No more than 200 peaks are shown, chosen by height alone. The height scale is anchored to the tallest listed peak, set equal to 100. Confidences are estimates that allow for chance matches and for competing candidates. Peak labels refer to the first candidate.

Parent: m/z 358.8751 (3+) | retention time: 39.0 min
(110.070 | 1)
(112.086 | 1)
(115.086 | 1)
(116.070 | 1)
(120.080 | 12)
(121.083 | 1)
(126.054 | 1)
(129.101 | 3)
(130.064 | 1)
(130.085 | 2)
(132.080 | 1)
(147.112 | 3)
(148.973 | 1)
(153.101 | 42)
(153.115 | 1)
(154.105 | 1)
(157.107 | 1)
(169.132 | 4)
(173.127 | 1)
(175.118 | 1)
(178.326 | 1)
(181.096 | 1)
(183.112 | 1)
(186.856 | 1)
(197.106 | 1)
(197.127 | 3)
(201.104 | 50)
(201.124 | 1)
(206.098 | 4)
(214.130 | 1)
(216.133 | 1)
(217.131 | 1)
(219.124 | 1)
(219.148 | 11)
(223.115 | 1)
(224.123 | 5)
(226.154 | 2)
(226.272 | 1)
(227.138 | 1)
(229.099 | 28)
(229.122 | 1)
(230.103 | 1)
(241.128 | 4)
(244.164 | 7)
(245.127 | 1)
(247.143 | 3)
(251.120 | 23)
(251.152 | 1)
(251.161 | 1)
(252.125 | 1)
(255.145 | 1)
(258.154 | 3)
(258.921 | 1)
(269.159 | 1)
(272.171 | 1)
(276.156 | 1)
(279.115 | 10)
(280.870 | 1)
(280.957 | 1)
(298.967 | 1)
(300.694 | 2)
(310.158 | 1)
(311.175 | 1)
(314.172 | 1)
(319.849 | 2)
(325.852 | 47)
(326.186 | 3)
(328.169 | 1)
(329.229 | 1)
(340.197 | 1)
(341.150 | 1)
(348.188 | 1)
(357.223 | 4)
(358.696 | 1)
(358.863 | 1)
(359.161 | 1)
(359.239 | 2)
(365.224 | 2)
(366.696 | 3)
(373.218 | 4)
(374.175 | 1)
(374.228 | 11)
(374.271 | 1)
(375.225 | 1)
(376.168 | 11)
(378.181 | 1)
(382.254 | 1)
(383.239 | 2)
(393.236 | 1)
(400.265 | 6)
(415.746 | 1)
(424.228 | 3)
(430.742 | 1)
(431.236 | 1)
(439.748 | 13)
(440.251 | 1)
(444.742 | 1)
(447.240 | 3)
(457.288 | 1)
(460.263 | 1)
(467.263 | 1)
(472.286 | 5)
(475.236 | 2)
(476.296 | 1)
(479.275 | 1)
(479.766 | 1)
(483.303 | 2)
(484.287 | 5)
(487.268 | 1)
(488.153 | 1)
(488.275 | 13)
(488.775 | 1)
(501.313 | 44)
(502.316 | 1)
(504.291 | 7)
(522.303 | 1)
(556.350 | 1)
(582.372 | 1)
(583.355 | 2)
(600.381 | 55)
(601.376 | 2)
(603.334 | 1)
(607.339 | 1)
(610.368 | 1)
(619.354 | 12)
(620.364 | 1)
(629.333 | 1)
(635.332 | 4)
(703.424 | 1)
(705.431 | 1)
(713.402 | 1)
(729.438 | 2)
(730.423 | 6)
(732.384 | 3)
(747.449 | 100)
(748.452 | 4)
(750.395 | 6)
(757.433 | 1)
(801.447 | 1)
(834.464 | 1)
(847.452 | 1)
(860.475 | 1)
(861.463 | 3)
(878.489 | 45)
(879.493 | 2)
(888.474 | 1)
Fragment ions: y1 +K = 147.11, y2 +P = 244.16, y3 +R = 400.27, y4 +T = 501.31, y4++ = 251.16, y5 +V = 600.38, y5++ = 300.69, y6 +F = 747.45, y6++ = 374.23, y7 +M = 878.49, y7++ = 439.75, y8++ +P = 488.28, y8+++ = 325.85, b2 +VP = 197.13, b3 +M = 328.17, b4 +F = 475.24, y1-H2O = 129.10, y1-NH3 = 130.09, y2-H2O = 226.15, y2-NH3 = 227.14, y3-H2O = 382.25, y3-NH3 = 383.24, y4-H2O = 483.30, y4-NH3 = 484.29, y5-H2O = 582.37, y5-NH3 = 583.36, y6-H2O = 729.44, y6-NH3 = 730.42, y6-H2O++ = 365.22, y7-H2O = 860.48, y7-NH3 = 861.46, y7-H2O++ = 430.74, y7-NH3++ = 431.24, y8-NH3++ = 479.77, b3-H2O = 310.16, a2 = 169.13, a4 = 447.24, int. VT-CO = 173.13, int. VT-H2O = 183.11, int. PM-CO = 201.10, int. VT = 201.12, int. FV-CO = 219.15, int. PM = 229.10, int. FV = 247.14, int. MF-CO = 251.12, int. TR = 258.15, int. MF = 279.12, int. FVT = 348.19, int. VTR = 357.22, int. PMF = 376.17, int. MFV = 378.18, int. FVTR = 504.29, int. PMFVTR = 732.38, imm(R-NH3) = 112.09, imm(F) = 120.08, imm(F) isotope = 121.08, int. PM isotope = 230.10, int. MF-CO isotope = 252.13, y8+++ isotope = 326.19, y7++ isotope = 440.25, y8++ isotope = 488.78, y4 isotope = 502.32, y6 isotope = 748.45, y7 isotope = 879.49
Top candidate: VPMFVTRPK - 99%
Mods: none
Chemical formula: C50H83N13O11S
Theoretical neutral mass: 1073.6056 Da
Error: -2.0 ppm
Share of listed intensity explained: 81%
Neutral mass: 1073.603 Da

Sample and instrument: Organisms in this study: Yarrowia lipolytica and Rhodotorula toruloides. Experimental condition: strain: IFO0880; material: cells; method: label-free data-dependent acquisition, Orbitrap Fusion Lumos. Protease for the digest: trypsin. Acquired with HCD fragmentation.